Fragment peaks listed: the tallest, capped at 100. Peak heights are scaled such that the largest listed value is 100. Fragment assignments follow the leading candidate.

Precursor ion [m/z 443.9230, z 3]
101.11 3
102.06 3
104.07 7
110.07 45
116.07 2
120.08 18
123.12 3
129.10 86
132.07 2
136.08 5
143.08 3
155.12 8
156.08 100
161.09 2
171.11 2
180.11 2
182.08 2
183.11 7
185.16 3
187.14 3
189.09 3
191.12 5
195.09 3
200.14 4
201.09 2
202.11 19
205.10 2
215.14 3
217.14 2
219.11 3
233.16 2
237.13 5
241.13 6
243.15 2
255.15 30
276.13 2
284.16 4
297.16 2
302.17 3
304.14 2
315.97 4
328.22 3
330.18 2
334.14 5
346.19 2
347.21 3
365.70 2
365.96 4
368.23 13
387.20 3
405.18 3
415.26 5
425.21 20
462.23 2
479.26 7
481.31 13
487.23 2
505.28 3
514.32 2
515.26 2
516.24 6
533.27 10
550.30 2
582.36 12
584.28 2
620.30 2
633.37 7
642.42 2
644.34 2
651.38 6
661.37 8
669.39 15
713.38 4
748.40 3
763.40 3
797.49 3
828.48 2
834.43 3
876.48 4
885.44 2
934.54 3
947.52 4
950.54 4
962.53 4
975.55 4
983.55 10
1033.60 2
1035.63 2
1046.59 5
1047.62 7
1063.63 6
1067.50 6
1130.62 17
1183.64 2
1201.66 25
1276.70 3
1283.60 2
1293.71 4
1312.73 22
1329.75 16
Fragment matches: 156.08 (y1), 255.15 (y2), 368.23 (y3), 481.31 (y4), 582.36 (y5), 669.39 (y6), 797.49 (y7), 983.55 (y9), 1130.62 (y10), 1201.66 (y11), 200.14 (b2), 347.21 (b3), 533.27 (b5), 661.37 (b6), 748.40 (b7), 962.53 (b9), 237.13 (y2-H2O), 651.38 (y6-H2O), 1183.64 (y11-H2O), 183.11 (b2-NH3), 330.18 (b3-NH3), 387.20 (b4-NH3), 515.26 (b5-H2O), 516.24 (b5-NH3), 644.34 (b6-NH3), 365.70 (b7-H2O²⁺), 101.11 (a1), 505.28 (a5), 633.37 (a6), 934.54 (a9), 1329.75 (precursor), 161.09 (int(ST-CO)), 187.14 (int(TL-CO)), 189.09 (int(ST)), 191.12 (int(AF-CO)), 205.10 (int(FG)), 215.14 (int(TL)), 219.11 (int(AF)), 276.13 (int(AFG)), 284.16 (int(STL-H2O)), 302.17 (int(STL)), 328.22 (int(TLI)), 334.14 (int(FGE)), 405.18 (int(AFGE)), 415.26 (int(STLI)), 462.23 (int(FGEK)), 102.06 (immonium E), 110.07 (immonium H), 120.08 (immonium F)
Peptide candidates: {"KAFGEKSTLIVH": "firm"}
Modified residues: none
Calculated mass: 1328.7452 Da
Mass error: +1.5 ppm
Matched intensity: 60%
Bond coverage: 10 of 11
Organism: Homo sapiens
Measured neutral mass: 1328.747 Da

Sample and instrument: Species in the dataset: Homo sapiens and Human immunodeficiency virus 1. The study examines how HLA-C*12:02-restricted CD8+ T cells select an HIV-1 Pol escape mutant (PolV472A) and how KIR2DL2+ NK cells recognise cells infected with it. HLA class I immunopeptidomes were profiled from CD4.221-C*12:02 cells infected with wild-type NL4-3 or the PolV472A mutant virus, each sample split into odd and even HPLC fraction pools. Conditions of this sample: strain: CD4.221-C*12:02; material: B lymphoblastoid cells; treatment: HIV-1 NL4-3 PolV472A infection; genotype: virus Pol V472A mutant; time: 3 days post infection; extract: HLA class I peptides (W6/32 immunoprecipitation); fraction: odd fraction pool. The peptides were not produced by a protease digestion step. Tandem mass spectra were obtained on Q Exactive HF.